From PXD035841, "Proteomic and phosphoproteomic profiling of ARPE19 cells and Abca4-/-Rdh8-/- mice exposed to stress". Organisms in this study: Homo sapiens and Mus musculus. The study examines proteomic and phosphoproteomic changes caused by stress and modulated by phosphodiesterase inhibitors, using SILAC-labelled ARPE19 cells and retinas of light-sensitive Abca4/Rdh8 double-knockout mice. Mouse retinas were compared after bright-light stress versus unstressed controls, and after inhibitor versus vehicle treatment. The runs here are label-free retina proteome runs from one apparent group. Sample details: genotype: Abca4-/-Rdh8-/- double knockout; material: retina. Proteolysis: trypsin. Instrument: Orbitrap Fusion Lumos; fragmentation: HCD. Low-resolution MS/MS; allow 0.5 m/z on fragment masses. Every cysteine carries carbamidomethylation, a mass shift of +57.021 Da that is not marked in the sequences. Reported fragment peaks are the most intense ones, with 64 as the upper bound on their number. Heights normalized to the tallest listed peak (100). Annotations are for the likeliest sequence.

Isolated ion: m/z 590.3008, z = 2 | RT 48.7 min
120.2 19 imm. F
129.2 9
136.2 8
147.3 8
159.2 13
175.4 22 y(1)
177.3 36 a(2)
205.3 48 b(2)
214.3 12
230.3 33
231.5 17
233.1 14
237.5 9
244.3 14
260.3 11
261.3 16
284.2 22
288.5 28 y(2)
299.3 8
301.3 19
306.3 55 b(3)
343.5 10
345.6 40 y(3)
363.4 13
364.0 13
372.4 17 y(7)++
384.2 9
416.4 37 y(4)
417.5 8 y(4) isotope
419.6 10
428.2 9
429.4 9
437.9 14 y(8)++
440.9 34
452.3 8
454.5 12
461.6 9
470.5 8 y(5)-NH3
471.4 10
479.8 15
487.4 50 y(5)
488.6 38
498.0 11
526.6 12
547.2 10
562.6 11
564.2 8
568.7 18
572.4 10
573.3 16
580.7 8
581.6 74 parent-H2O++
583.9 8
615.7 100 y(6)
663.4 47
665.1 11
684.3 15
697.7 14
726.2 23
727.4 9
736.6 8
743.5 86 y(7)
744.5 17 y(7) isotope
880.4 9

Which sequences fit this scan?
GFTMQQAAGLR (near certain, 99%)

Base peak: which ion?
m/z 615.7 is assigned as y(6), that is, the last 6 residues (QAAGLR), charge 1+.

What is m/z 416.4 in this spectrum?
The ion at m/z 416.4 is y(4), corresponding to the last 4 residues (AGLR), charge 1+.

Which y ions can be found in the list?
y1, y2, y3, y4, y5, y6, y7 and y8.

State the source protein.
Retinaldehyde-binding protein 1 (Rlbp1, Q9Z275, Mus musculus), residues 206 to 216.